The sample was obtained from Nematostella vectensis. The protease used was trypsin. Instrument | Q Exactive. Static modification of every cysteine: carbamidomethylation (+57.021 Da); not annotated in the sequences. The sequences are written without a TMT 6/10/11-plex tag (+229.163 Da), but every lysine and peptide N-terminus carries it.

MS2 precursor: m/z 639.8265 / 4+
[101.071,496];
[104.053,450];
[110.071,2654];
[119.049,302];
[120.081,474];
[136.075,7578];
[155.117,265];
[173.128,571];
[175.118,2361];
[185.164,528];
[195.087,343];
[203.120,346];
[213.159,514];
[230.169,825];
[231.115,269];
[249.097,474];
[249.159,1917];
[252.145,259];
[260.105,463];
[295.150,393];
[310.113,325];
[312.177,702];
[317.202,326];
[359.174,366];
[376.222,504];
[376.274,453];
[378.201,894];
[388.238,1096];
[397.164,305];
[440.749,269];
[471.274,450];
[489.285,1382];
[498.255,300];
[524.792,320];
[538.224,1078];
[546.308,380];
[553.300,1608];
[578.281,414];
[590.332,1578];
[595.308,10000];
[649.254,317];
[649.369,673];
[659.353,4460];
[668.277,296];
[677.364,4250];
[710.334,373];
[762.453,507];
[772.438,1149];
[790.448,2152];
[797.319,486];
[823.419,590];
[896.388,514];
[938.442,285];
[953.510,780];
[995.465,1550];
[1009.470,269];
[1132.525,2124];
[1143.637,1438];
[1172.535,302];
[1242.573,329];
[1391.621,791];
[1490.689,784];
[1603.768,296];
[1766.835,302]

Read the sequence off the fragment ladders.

Given a precursor m/z of 639.8265 and a charge of 4+, the neutral mass equals 2555.277 Da.

y ladder, read from the C-terminal end, beginning with water plus a proton (19.018):
y1 175.118: +156.100 = R
y2 312.177: +137.059 = H
y3 498.255: +186.078 = W
y4 595.308: +97.053 = P
y5 710.334: +115.026 = D
y6 823.419: +113.085 = L/I
y7 938.442: +115.023 = D
y8 995.465: +57.023 = G
y9 1132.525: +137.060 = H
y11 1391.621: +259.096 = possibly C(+57.02) + V, or M + Q (order not shown)
y12 1490.689: +99.068 = V
y13 1603.768: +113.079 = L/I
y14 1766.835: +163.067 = Y
Gap from the last y ion to MH+: 789.45 = a gap, not read here

Reading from the N-terminal end, the b series starts at a proton (1.007):
b1 317.202: +316.195 = S with the terminal +229.16
b2 388.238: +71.036 = A
b3 489.285: +101.047 = T
b4 590.332: +101.047 = T
b5 677.364: +87.032 = S
b6 790.448: +113.084 = L/I
b7 953.510: +163.062 = Y

Together the steps give SATTSLYLV<gap 259.096>HGDLDPWHR, with each open stretch written as its mass. I and L are not distinguished.

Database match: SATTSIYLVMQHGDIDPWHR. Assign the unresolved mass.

The gap of 259.096 is MQ, calculated 259.099.
Its calculated mass is 2555.279 Da, and the precursor gives 2555.277.

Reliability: 99%
Marked peaks: {"y4": 595.308, "Y immonium": 136.075, "b5-18": 659.353, "b5": 677.364, "H immonium": 110.071, "y1": 175.118, "b6": 790.448, "y9": 1132.525, "b4": 590.332, "y8": 995.465, "b3": 489.285, "b6-18": 772.438, "b2": 388.238, "tag ion": 230.169, "y11": 1391.621, "y12": 1490.689, "b7": 953.510, "y2": 312.177, "a5": 649.369, "y6": 823.419, "internal LV-28": 185.164, "internal LV": 213.159, "a6": 762.453, "internal YLV": 376.222, "Q immonium": 101.071, "internal MQ": 260.105, "M immonium": 104.053, "b3-18": 471.274, "y4-17": 578.281, "y2-17": 295.150, "y5": 710.334, "internal VMQ": 359.174, "internal VM-28": 203.120, "internal HG": 195.087, "y10-18": 1242.573, "b1": 317.202, "internal HGD": 310.113, "internal MQH": 397.164, "y14": 1766.835, "y3": 498.255, "y13": 1603.768, "y7": 938.442, "internal VM": 231.115}